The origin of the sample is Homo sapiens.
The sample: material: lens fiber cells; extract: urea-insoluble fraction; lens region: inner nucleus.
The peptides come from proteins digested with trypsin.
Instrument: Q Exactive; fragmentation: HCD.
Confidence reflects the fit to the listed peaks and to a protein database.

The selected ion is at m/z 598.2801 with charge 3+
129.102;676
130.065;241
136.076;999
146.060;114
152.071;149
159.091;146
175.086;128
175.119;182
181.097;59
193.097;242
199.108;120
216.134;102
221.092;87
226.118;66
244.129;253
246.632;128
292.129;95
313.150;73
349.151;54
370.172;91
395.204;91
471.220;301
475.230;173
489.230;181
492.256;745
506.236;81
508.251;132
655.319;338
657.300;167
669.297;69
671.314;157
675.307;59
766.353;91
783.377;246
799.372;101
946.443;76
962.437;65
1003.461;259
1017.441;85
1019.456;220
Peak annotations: 175.119 y(1) | 395.204 y(3) | 492.256 y(4) | 246.632 y(4)++ | 655.319 y(5) | 783.377 y(6) | 946.443 y(7) | 1003.461 y(8) | 475.230 y(4)-NH3 | 766.353 y(6)-NH3 | 193.097 GY-CO internal | 221.092 GY internal | 292.129 YQ internal | 349.151 GYQ internal | 136.076 Y immonium | 159.091 W immonium
Shortlist:
1) VQSGTW[Dioxidation]VGYQYPGYR	80%
2) none of these	20%
Observed mass: 1791.818 Da